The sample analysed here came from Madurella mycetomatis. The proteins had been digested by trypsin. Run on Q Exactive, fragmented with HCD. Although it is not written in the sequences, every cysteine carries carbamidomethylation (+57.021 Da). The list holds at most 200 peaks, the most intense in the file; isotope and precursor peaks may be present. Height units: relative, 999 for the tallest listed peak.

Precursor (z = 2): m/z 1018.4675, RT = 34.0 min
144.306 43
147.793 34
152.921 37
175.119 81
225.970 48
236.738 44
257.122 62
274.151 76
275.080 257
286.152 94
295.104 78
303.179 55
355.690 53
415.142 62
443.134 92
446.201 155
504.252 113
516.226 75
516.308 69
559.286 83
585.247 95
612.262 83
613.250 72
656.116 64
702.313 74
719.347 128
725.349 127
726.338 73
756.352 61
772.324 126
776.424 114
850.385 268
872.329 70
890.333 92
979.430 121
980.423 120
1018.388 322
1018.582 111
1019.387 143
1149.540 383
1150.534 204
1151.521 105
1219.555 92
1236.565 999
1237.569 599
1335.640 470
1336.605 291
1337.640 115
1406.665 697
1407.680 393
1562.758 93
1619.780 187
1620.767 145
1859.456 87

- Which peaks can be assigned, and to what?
  175.119 [y1], 257.122 [b3], 275.080 [int NC], 286.152 [y2-NH3], 303.179 [y2], 504.252 [y4], 612.262 [b7-H2O], 613.250 [b7-NH3], 702.313 [y6-NH3], 719.347 [y6], 850.385 [y7], 979.430 [y8], 1149.540 [y10], 1150.534 [y10 iso1], 1219.555 [y11-NH3], 1236.565 [y11], 1237.569 [y11 iso1], 1335.640 [y12], 1406.665 [y13], 1407.680 [y13 iso1], 1562.758 [y15], 1619.780 [y16]

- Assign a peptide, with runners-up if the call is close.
  1. AANCGGVAVSGLEMSQNSQR: 99%